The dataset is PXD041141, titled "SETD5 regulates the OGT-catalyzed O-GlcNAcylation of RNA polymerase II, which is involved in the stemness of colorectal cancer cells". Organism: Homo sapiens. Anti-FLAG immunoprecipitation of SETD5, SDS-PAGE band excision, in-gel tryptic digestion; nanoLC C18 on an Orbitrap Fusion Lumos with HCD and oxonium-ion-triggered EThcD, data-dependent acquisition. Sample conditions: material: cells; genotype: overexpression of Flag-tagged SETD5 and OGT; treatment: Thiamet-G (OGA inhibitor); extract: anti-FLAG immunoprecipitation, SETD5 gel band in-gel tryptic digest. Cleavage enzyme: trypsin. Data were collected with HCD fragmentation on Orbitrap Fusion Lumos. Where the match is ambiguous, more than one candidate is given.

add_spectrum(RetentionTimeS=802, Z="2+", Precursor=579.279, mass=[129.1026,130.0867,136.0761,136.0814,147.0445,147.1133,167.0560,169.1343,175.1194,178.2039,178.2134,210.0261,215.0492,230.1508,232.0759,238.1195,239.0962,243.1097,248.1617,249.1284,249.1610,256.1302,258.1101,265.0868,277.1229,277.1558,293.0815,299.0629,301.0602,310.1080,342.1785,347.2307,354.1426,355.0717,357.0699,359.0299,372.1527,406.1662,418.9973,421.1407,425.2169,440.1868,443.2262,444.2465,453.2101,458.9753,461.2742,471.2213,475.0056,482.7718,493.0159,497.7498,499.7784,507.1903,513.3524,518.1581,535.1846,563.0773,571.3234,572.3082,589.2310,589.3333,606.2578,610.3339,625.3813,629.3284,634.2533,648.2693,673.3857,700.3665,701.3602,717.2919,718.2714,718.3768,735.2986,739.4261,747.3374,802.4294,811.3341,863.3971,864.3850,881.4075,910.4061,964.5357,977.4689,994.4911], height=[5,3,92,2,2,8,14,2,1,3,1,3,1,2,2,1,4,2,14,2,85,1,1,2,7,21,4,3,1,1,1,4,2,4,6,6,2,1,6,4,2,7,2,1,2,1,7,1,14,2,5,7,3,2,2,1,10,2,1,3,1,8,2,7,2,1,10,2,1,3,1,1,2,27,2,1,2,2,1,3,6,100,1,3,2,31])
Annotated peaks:
ion	m/z
y1 +K	147.1133
y2 +T	248.1617
y3 +V	347.2307
y4 +N	461.2742
y5 +Q	589.3333
y6 +E	718.3768
y7 +M[+31.9898]	881.4075
y8 +L	994.4911
y8 2+	497.7498
b2 +YL	277.1558
b3 +M[+31.9898]	440.1868
b6 +EQN	811.3341
b7 +V	910.4061
y1-H2O	129.1026
y1-NH3	130.0867
y2-H2O	230.1508
y4-NH3	444.2465
y5-H2O	571.3234
y5-NH3	572.3082
y6-H2O	700.3665
y7-H2O	863.3971
y7-NH3	864.3850
y8-NH3	977.4689
a2	249.1610
QN internal	243.1097
LM[+31.9898]-CO internal	249.1284
EQ internal	258.1101
M[+31.9898]E-CO internal	265.0868
LM[+31.9898] internal	277.1229
M[+31.9898]E internal	293.0815
QNV internal	342.1785
EQN-H2O internal	354.1426
EQN internal	372.1527
LM[+31.9898]E internal	406.1662
M[+31.9898]EQ internal	421.1407
QNVT internal	443.2262
EQNV internal	471.2213
M[+31.9898]EQN internal	535.1846
Y immonium	136.0761
Top hit: YLM[+31.9898]EQNVTK (90%)
Modifications: dioxidation on M3; Chemical formula: C49H80N12O18S; Calculated monoisotopic mass: 1156.5434 Da; Bonds covered: 8 of 8; Protein match: Histone-lysine N-methyltransferase SETD5 (SETD5, Q9C0A6); Species: Homo sapiens; Observed mass: 1156.543 Da; Residues whose order the peaks leave open: none